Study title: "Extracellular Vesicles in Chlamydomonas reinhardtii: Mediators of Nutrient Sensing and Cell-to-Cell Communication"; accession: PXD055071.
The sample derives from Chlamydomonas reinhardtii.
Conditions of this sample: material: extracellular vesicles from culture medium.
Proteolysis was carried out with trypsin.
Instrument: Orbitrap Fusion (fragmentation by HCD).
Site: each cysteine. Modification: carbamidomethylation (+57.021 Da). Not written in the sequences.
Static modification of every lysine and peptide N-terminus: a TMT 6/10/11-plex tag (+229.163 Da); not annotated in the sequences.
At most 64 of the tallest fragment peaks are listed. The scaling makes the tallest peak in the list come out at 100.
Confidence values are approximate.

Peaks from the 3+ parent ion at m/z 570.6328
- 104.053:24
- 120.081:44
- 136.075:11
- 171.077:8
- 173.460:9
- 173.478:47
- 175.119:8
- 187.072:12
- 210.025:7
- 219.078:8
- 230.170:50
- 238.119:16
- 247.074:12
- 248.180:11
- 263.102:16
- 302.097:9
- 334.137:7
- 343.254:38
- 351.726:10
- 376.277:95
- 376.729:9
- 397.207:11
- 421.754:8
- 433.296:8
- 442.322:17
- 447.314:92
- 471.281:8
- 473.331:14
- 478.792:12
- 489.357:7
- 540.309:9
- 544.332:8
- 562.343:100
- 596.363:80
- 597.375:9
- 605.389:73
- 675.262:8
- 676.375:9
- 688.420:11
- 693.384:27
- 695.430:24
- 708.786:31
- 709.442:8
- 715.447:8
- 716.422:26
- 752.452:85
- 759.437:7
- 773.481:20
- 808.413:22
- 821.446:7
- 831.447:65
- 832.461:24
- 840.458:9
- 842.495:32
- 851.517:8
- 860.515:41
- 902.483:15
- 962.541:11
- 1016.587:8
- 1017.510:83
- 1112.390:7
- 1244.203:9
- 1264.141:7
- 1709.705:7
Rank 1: LPEFDADMDAK, probability 99%
PTMs: only the fixed ones; Molecular formula: C70[13C]8H122N14[15N]2O24S; Error: +1.1 ppm; Intensity explained: 49%; Bonds covered: 8 of 10; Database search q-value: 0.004; Taxon: Chlamydomonas reinhardtii; Precursor neutral mass: 1708.877 Da; Stretches of unproven order: P2-F4
Peak annotations: y1 at 376.28; y2 at 447.31; y3 at 562.34; y4 at 693.38; y5 at 808.41; b1 at 343.25; b4 at 716.42; b5 at 831.45; b6 at 902.48; b7 at 1017.51; y3-H2O at 544.33; int(DA) at 187.07; int(DM) at 247.07; int(FD) at 263.10; int(DAD) at 302.10; int(PEFDAD) at 675.26; imm M at 104.05; imm F at 120.08; tag ion at 230.17